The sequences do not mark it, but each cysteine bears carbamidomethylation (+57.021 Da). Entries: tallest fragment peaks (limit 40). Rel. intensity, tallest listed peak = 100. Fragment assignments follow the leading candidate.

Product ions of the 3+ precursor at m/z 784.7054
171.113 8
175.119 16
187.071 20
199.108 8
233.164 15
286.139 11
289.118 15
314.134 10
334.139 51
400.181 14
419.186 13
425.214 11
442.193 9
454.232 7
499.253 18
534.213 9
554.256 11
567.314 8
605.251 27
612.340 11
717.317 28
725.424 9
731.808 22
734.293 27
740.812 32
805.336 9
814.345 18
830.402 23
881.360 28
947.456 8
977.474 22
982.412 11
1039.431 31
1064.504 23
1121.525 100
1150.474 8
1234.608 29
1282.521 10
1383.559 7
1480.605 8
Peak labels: 175.12 y1 | 419.19 y3 | 534.21 y4 | 605.25 y5 | 734.29 y6 | 881.36 y7 | 982.41 y8 | 1039.43 y9 | 1282.52 y11 | 1383.56 y12 | 1480.61 y13 | 740.81 y13(2+) | 814.35 y14(2+) | 286.14 b3 | 400.18 b4 | 499.25 b5 | 612.34 b6 | 725.42 b7 | 1150.47 y10-NH3 | 731.81 y13-H2O(2+) | 805.34 y14-H2O(2+) | 171.11 int. GL | 199.11 int. PT | 314.13 int. PTD | 442.19 int. PTDQ
Match: DGLNVLLFPTDQGTFEADEDR, 99%
PTMs: none; Bonds covered: 16 of 20; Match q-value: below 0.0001; From protein: Glutathione peroxidase (GPX, D7G2W3); Position in protein: 144-164; Species: Ectocarpus siliculosus; Neutral mass: 2351.094 Da
Probable co-eluting peptide: DAFLGSFLYEYSR/2 at m/z 784.37, with 187.07 b2 | 334.14 b3 | 425.21 y3 | 554.26 y4 | 717.32 y5 | 830.40 y6 | 977.47 y7 | 1064.50 y8 | 1121.53 y9 | 1234.61 y10

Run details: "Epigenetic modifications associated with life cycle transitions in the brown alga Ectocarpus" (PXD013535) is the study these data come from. The biological source of the sample is Ectocarpus siliculosus. Sample details: strain: Ec32; material: histones from isolated nuclei; extract: acid-extracted histones, SDS-PAGE gel band, protease digest. Proteolysis was carried out with trypsin. Instrument = Q Exactive HF-X; fragmentation = HCD.